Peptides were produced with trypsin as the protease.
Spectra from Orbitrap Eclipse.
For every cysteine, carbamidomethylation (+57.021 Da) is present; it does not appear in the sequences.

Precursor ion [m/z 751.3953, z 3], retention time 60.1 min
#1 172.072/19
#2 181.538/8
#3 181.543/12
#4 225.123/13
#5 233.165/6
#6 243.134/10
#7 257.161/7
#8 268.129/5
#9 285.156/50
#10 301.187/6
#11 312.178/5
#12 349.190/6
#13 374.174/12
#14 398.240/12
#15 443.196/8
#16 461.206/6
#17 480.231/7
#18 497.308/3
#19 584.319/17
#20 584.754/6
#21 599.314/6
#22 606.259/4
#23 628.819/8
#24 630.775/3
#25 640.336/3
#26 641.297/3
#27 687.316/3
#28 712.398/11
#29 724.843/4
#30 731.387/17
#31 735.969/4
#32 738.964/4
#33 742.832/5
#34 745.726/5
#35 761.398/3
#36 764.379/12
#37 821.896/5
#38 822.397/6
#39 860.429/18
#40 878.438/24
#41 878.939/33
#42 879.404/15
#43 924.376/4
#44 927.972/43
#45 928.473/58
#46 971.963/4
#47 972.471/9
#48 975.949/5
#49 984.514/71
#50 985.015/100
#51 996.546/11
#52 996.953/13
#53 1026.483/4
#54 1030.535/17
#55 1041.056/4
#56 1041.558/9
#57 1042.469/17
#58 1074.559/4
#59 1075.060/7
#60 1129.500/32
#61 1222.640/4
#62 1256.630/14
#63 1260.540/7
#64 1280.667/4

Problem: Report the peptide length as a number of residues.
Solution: Length: 20 residues.

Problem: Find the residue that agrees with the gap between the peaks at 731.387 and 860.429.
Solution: Peak-to-peak difference 129.042; matches glutamate (E), residue mass 129.043.

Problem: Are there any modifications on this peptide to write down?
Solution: Negative.

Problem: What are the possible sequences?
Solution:
1. NGLLVIRDDPEGLEFPWGPK	99%

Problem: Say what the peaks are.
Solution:
m/z 172.072: b2
m/z 225.123: int(LE-H2O)
m/z 243.134: int(LE)
m/z 257.161: a3
m/z 268.129: b3-NH3
m/z 285.156: b3
m/z 301.187: y3
m/z 398.240: b4
m/z 497.308: b5
m/z 584.319: y5
m/z 628.819: y11²⁺
m/z 640.336: b12²⁺
m/z 731.387: y6
m/z 745.726: prec-NH3³⁺
m/z 761.398: b14²⁺
m/z 821.896: y14²⁺
m/z 822.397: y14²⁺ 13C
m/z 860.429: y7
m/z 878.438: y15²⁺
m/z 878.939: y15²⁺ 13C
m/z 927.972: y16²⁺
m/z 928.473: y16²⁺ 13C
m/z 984.514: y17²⁺
m/z 985.015: y17²⁺ 13C
m/z 996.546: b9
m/z 1030.535: y9
m/z 1041.056: y18²⁺
m/z 1041.558: y18²⁺ 13C
m/z 1222.640: b11
m/z 1256.630: y11

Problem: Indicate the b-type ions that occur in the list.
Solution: b2, b3, b4, b5, b9, b11, b12 and b14.

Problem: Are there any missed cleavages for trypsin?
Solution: 1, namely after R7.

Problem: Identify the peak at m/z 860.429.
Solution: The peak at m/z 860.429 is assigned to y7, which represents the last 7 residues (EFPWGPK), charge 1+.